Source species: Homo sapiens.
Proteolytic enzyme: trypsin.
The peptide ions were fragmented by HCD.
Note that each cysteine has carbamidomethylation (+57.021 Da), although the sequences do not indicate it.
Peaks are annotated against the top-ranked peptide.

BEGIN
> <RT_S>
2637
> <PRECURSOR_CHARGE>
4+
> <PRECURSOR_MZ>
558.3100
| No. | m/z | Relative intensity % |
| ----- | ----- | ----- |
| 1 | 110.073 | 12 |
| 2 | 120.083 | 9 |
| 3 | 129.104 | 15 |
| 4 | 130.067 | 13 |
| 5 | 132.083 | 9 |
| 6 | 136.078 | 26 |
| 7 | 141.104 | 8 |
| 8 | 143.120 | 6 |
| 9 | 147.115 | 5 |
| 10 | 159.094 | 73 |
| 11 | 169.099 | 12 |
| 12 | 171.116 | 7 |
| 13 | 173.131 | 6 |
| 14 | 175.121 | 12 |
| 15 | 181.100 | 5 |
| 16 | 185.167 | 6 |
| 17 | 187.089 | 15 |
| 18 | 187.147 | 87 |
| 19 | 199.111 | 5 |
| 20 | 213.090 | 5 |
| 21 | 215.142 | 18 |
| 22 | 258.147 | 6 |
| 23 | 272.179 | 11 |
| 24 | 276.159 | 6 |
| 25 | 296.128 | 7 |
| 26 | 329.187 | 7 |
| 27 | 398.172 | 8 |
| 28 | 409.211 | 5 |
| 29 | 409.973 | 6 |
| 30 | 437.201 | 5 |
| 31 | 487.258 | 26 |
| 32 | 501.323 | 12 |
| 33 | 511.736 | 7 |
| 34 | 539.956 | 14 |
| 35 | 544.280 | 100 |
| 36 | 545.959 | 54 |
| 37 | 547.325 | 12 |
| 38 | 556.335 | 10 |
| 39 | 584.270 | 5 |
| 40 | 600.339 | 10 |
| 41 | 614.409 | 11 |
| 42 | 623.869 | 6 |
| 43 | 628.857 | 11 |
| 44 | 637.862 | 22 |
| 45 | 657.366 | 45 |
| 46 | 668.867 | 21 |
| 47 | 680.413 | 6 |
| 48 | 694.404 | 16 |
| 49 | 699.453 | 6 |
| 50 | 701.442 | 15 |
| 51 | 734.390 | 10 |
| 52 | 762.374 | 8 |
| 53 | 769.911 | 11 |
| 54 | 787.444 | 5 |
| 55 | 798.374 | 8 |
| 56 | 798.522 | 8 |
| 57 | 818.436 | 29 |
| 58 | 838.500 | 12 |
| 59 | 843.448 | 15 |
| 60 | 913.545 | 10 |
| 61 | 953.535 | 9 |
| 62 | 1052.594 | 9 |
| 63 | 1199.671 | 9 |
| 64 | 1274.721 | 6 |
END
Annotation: 147.12 [y1]; 276.16 [y2]; 487.26 [y4]; 544.28 [y5]; 657.37 [y6]; 329.19 [y6²⁺]; 843.45 [y7]; 699.45 [b6]; 798.52 [b7]; 913.55 [b8]; 556.34 [b10²⁺]; 1274.72 [b11]; 637.86 [b11²⁺]; 694.40 [b12²⁺]; 787.44 [b13²⁺]; 129.10 [y1-H2O]; 258.15 [y2-H2O]; 187.09 [y3-NH3²⁺]; 547.33 [b10-H2O²⁺]; 628.86 [b11-H2O²⁺]; 173.13 [a2]; 143.12 [int. IG-CO]; 171.12 [int. IG]; 181.10 [int. PT-H2O]; 199.11 [int. PT]; 213.09 [int. DP]; 398.17 [int. GPNE]; 136.08 [Imm-Y]; 159.09 [Imm-W]
Match: LSKKEIVDPTYLWIGPNEK (99%)
Mods: none | Formula: C104H164N24O30 | Monoisotopic mass: 2229.2045 Da | Share of listed intensity explained: 50% | Backbone bonds with an ion: 11 of 18 | Protein: Zona pellucida-binding protein 2 (ZPBP2, Q6X784) | Taxon: Homo sapiens | Neutral mass: 2229.211 Da | Order taken from the database: L1-I6, P9-T10, P16-N17